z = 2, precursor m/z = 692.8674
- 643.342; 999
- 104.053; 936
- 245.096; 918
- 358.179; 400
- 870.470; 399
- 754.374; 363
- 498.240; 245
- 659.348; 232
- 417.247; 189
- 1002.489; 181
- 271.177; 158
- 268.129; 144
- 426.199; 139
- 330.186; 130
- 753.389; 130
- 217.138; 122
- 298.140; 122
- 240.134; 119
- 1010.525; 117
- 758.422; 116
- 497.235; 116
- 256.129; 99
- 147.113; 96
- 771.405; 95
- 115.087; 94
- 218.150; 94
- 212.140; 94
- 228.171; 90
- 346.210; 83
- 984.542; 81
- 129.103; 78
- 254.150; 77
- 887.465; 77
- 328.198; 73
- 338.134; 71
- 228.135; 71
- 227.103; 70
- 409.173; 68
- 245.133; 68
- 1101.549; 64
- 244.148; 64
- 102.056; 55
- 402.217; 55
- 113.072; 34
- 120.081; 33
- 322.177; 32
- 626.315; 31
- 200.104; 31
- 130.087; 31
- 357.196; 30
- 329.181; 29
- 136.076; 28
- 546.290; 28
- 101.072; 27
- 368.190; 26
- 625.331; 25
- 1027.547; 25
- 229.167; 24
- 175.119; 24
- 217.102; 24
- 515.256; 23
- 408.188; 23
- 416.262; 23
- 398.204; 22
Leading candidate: (carb)-AMLRVQPEAQAK [highly likely, 90%]
Monoisotopic mass: 1383.7293 Da
Precursor mass error: -6.5 ppm
Bonds covered: 8 of 11
From protein: Proteasome activator complex subunit 1 (PSME1, Q06323)
Explained peaks:
147.113 → y1
218.150 → y2
346.210 → y3
417.247 → y4
546.290 → y5
643.342 → y6
322.177 → y6++
771.405 → y7
870.470 → y8
129.103 → y1-H2O
130.087 → y1-NH3
328.198 → y3-H2O
329.181 → y3-NH3
625.331 → y6-H2O
626.315 → y6-NH3
753.389 → y7-H2O
754.374 → y7-NH3
200.104 → internal AQ
217.138 → internal ML-CO
227.103 → internal PE
228.135 → internal VQ
245.133 → internal ML
298.140 → internal PEA
426.199 → internal QPEA
497.235 → internal PEAQA
101.072 → imm. Q
102.056 → imm. E
104.053 → imm. M

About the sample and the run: Organism of origin: Homo sapiens. Colon mucosal biopsies from gastrointestinal healthy rheumatoid arthritis patients were analysed by label-free proteomics to look for inflammatory bowel disease-related changes. This submission holds only the 11 rheumatoid arthritis patients, each biopsy run in technical triplicate; ulcerative colitis and control samples were deposited separately. Sample details: material: colon mucosa biopsy; clinical group: rheumatoid arthritis, gastrointestinal healthy; method: label-free LC-MS/MS, Q Exactive Plus, positive DDA. enzyme=trypsin. Tandem mass spectra were obtained by HCD.